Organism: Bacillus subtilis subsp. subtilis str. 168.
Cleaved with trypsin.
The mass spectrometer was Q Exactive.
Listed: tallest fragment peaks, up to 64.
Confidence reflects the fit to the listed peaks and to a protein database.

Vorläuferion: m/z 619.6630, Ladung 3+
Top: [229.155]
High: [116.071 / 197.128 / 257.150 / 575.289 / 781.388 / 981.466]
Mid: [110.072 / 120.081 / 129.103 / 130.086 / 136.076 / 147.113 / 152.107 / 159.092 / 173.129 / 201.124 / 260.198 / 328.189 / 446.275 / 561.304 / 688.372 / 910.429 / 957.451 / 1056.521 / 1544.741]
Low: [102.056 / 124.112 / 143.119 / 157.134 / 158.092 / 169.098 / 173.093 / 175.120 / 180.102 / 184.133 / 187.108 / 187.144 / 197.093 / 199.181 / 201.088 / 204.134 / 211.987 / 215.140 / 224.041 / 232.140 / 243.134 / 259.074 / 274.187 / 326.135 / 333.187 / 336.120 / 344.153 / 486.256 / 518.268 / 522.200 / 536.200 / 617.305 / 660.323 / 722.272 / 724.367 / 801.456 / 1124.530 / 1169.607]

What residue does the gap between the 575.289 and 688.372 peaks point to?
The distance between the peaks is 113.083, which fits the residue mass of leucine or isoleucine (L/I), 113.084.

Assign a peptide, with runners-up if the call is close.
KLEDQVDEVILGNATGR
Match confidence: 99%

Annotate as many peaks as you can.
102.056: E immonium | 158.092: y1-NH3 | 175.120: y1 | 232.140: y2 | 333.187: y3 | 486.256: b4 | 518.268: y5 | 575.289: y6 | 688.372: y7 | 801.456: y8 | 957.451: b8 | 1056.521: b9 | 1169.607: b10

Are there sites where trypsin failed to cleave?
Count: 1. Location: after K1.

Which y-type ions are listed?
y1, y2, y3, y5, y6, y7 and y8.

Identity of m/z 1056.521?
For m/z 1056.521, the assignment is b9: the first 9 residues (KLEDQVDEV), charge 1+.

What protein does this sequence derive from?
Putative acetyl-CoA C-acetyltransferase YhfS (yhfS, O07618), residues 39 to 55.